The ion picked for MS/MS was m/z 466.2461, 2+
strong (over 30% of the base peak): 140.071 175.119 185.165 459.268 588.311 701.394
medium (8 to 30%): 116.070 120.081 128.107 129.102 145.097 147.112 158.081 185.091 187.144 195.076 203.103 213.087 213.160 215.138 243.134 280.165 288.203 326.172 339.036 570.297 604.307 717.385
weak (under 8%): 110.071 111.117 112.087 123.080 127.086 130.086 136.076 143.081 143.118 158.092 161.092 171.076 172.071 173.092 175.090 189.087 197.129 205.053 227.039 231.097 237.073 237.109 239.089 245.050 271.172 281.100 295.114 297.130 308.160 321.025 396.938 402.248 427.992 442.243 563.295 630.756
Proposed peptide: ETLEGNLR
Est. probability: 99%
Molecular formula: C38H66N12O15 | Calculated mass: 930.4771 Da | Intensity explained: 50% | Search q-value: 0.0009
Ions assigned: 459.268 y4; 588.311 y5; 701.394 y6; 175.119 y1; 570.297 y5-H2O; 213.087 b2-H2O; 187.144 int(TL-CO); 215.138 int(TL); 203.103 a2; 243.134 int(LE); 288.203 y2; 326.172 b3-H2O; 158.092 y1-NH3; 197.129 int(TL-H2O); 172.071 int(GN); 231.097 b2; 402.248 y3; 442.243 y4-NH3; 112.087 imm R-NH3

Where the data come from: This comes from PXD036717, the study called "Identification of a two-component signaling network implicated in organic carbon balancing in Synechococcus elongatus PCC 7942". Species of origin: Synechococcus elongatus PCC 7942 = FACHB-805. Cleavage enzyme: trypsin. Spectra from Q Exactive. Fragments with a clear isotope pattern were recalculated as singly charged ions.